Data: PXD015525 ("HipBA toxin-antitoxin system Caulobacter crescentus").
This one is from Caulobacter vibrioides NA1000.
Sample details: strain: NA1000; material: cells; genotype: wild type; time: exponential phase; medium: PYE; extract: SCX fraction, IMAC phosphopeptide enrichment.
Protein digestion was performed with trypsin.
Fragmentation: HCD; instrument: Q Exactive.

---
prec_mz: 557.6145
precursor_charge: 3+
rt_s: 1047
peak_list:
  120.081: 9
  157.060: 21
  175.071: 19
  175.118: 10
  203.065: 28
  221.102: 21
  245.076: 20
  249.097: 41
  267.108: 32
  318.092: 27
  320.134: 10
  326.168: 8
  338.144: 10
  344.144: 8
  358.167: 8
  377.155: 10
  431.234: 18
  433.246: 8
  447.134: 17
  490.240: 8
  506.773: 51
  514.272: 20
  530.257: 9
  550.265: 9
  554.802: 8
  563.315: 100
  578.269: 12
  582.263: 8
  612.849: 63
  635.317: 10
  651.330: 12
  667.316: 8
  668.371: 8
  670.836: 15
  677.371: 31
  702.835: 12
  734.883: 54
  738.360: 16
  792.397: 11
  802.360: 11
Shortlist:
1. SDDEVIFQHTRAPR (99%)
PTMs: none | Molecular formula: C71H111N23O24 | Monoisotopic mass: 1669.8172 Da | Intensity explained: 58% | Order taken from the database: F7-P13
Fragment annotation: 120.081 -> Imm-F; 175.071 -> a2; 175.118 -> y1; 203.065 -> b2; 245.076 -> int. DE; 318.092 -> b3; 344.144 -> int. DEV; 447.134 -> b4; 506.773 -> y8²⁺; 554.802 -> y9-NH3²⁺; 563.315 -> y9²⁺; 612.849 -> y10²⁺; 668.371 -> y11-H2O²⁺; 677.371 -> y11²⁺; 734.883 -> y12²⁺; 792.397 -> y13²⁺